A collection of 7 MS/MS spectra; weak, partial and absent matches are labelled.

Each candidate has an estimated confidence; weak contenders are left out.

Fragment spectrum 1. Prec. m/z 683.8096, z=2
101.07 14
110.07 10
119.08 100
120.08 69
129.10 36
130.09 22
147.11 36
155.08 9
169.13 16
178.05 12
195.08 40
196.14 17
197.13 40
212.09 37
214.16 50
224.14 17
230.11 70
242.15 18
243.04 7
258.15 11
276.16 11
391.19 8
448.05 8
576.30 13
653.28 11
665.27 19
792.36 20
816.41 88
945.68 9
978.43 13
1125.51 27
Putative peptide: no reliable match

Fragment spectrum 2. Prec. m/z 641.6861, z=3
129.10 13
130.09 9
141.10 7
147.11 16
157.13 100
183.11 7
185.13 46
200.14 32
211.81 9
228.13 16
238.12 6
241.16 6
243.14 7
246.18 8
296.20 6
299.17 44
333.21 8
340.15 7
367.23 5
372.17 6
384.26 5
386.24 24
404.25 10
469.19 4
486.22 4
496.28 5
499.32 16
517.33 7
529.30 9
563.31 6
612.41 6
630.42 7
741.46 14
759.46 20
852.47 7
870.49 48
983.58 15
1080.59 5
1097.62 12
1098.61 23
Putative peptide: not identified

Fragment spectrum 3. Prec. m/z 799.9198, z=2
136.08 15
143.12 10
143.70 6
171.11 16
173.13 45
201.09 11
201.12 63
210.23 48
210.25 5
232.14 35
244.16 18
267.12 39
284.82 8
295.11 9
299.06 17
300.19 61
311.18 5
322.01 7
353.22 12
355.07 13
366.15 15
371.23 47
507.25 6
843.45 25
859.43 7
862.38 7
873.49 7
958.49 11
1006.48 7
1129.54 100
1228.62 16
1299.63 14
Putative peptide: no confident match

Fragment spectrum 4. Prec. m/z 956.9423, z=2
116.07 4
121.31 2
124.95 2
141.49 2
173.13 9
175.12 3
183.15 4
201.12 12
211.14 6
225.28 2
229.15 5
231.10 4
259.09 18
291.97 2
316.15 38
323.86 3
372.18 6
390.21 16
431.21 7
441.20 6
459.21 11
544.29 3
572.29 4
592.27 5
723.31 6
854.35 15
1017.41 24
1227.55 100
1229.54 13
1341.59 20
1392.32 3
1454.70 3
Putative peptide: unassigned

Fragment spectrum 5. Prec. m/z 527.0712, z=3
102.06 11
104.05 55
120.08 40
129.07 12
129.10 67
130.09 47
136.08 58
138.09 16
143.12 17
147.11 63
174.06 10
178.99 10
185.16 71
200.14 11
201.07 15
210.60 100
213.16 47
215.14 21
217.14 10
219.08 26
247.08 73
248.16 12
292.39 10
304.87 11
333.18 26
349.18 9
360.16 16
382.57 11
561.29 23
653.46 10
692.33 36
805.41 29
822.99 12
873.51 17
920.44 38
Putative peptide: unassigned

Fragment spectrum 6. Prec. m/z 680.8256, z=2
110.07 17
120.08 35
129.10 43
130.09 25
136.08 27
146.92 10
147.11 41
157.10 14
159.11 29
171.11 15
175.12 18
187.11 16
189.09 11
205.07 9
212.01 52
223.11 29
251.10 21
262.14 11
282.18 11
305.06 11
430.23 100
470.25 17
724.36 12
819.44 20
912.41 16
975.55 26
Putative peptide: KATELFYMDDK [75%]
Fragment ions:
120.08 → immonium F
129.10 → y1-18
130.09 → y1-17
136.08 → immonium Y
147.11 → y1
262.14 → y2
430.23 → b4

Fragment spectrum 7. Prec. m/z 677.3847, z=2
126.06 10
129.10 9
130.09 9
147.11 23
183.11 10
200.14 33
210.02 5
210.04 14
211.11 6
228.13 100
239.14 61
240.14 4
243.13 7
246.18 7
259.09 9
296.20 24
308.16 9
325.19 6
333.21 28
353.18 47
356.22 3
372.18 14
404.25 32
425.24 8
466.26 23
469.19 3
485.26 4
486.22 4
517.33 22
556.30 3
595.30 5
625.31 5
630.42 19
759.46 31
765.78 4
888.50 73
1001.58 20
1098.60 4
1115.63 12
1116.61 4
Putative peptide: unassigned

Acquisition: The origin of the sample is Bacillus subtilis subsp. subtilis str. 168. Proteolysis: trypsin. Spectrometer: Q Exactive.